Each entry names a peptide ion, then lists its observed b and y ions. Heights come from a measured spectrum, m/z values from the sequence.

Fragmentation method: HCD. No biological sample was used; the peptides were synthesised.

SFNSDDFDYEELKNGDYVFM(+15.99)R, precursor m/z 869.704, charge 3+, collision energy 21
175.119|3 "y1"
235.108|50 "b2"
349.151|13 "b3"
436.183|10 "b4"
551.210|7 "b5"
568.291|6 "y4"
573.274|6 "y9++"
629.816|6 "y10++"
666.237|4 "b6"
731.354|10 "y5"
758.859|6 "y12++"
840.390|19 "y13++"
897.904|18 "y14++"
903.403|4 "y7"
971.438|13 "y15++"
1017.446|6 "y8"
1028.952|25 "y16++"
1086.465|31 "y17++"
1129.981|51 "y18++"
1187.002|100 "y19++"

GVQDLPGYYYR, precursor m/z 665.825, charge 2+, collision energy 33
157.097|7 "b2"
175.119|5 "y1"
285.156|5 "b3"
338.182|2 "y2"
400.183|12 "b4"
409.695|9 "y6++"
501.246|4 "y3"
513.267|3 "b5"
664.309|2 "y4"
721.330|7 "y5"
818.383|100 "y6"
931.467|12 "y7"
1046.494|13 "y8"
1174.553|3 "y9"

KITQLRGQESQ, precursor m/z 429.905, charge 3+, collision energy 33
147.076|100 "y1"
234.108|24 "y2"
242.186|21 "b2"
343.234|5 "b3"
370.742|7 "b6++"
399.253|10 "b7++"
463.283|55 "b8++"
471.293|3 "b4"
527.804|62 "b9++"
571.320|33 "b10++"
580.307|14 "y10++"
925.558|3 "b8"

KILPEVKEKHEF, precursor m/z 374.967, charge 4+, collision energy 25
166.086|44 "y1"
242.186|15 "b2"
295.129|3 "y2"
306.168|30 "y7+++"
355.270|27 "b3"
381.533|30 "y9+++"
409.214|24 "y6++"
419.228|5 "y10+++"
432.188|7 "y3"
452.323|9 "b4"
458.748|36 "y7++"
523.269|21 "y8++"
560.283|4 "y4"
571.796|100 "y9++"
581.366|8 "b5"
628.338|6 "y10++"
689.325|10 "y5"
817.420|10 "y6"
916.489|5 "y7"

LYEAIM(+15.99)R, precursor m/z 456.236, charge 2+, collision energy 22
175.119|2 "y1"
277.155|35 "b2"
322.154|5 "y2"
399.694|9 "y6++"
406.197|7 "b3"
435.238|8 "y3"
477.234|3 "b4"
506.276|24 "y4"
635.318|100 "y5"
798.381|23 "y6"